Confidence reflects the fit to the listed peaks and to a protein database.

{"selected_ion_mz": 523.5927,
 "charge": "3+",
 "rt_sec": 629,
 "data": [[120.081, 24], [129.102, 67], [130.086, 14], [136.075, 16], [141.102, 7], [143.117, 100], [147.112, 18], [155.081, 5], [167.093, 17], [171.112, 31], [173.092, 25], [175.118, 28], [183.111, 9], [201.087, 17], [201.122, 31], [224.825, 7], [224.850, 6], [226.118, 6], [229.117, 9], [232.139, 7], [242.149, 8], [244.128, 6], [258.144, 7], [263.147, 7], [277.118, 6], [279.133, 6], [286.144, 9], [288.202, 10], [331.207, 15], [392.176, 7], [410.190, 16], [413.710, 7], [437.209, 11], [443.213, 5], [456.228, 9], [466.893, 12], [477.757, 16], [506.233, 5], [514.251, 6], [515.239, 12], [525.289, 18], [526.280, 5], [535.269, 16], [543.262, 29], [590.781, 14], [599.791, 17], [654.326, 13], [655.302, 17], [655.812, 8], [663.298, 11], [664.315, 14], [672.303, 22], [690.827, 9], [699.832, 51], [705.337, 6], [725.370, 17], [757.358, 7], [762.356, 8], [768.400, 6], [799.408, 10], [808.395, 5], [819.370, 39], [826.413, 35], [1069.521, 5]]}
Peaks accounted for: 175.118 y1 +R, 331.207 y3 +GV, 525.289 y4 +H[Carbamidomethyl], 263.147 y4++, 654.326 y5 +E, 725.370 y6 +A, 826.413 y7 +T, 413.710 y7++, 477.757 y8++ +K, 1069.521 y9 +D, 535.269 y9++, 599.791 y10++ +E, 664.315 y11++ +E, 443.213 y11+++, 699.832 y12++ +A, 466.893 y12+++, 171.112 b2 +GL, 242.149 b3 +A, 808.395 y7-H2O, 590.781 y10-H2O++, 655.302 y11-H2O++, 690.827 y12-H2O++, 143.117 a2, 155.081 internal-TA-H2O, 173.092 internal-TA, 201.087 internal-AE, 244.128 internal-DK
Matches:
#1 GLAEEDKTAEH[Carbamidomethyl]GVR (0.75)
#2 anything else (0.25)

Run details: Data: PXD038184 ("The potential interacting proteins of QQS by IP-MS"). Organism of origin: Arabidopsis thaliana. The sample: material: anthers; time: flower stage 12-15; extract: immunoprecipitate. The peptides come from proteins digested with trypsin. Fragmentation by HCD; spectra measured on LTQ.